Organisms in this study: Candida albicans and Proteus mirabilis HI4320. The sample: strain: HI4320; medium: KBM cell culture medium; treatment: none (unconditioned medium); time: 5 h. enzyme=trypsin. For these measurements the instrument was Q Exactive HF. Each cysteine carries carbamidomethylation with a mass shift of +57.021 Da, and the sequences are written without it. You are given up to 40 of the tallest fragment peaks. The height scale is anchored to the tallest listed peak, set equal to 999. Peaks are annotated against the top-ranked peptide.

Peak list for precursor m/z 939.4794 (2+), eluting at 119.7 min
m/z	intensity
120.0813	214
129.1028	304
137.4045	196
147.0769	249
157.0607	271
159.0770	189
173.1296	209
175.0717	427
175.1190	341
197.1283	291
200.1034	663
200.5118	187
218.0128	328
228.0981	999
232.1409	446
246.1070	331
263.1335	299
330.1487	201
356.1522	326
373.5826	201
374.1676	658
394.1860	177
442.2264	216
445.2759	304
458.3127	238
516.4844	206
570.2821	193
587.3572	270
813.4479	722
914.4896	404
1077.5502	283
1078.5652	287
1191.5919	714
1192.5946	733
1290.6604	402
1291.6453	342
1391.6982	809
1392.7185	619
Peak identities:
| m/z | ion |
|---|---|
| 175.1190 | y1 +R |
| 232.1409 | y2 +G |
| 458.3127 | y4 +LI |
| 587.3572 | y5 +E |
| 813.4479 | y7 +PE |
| 914.4896 | y8 +T |
| 1077.5502 | y9 +Y |
| 1191.5919 | y10 +N |
| 1290.6604 | y11 +V |
| 1391.6982 | y12 +T |
| 175.0717 | b2 +SS |
| 246.1070 | b3 +A |
| 374.1676 | b4 +Q |
| 157.0607 | b2-H2O |
| 228.0981 | b3-H2O |
| 356.1522 | b4-H2O |
| 570.2821 | b6-H2O |
| 147.0769 | a2 |
| 159.0770 | int(SA) |
| 200.1034 | int(AQ) |
| 1192.5946 | y10 isotope |
Candidate: SSAQITVNYTPEELIGR
Est. probability: 0.99
Modifications: none
Chemical formula: C81H132N22O29
Precursor mass error: -4.7 ppm
Bonds covered: 13 of 16
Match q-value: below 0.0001
From protein: tRNA-binding domain-containing protein (csaA, B4ETK3)
Residues: 53-69
Protein's organism: Proteus mirabilis
Observed mass: 1876.944 Da
Residues whose order the peaks leave open: P11-E12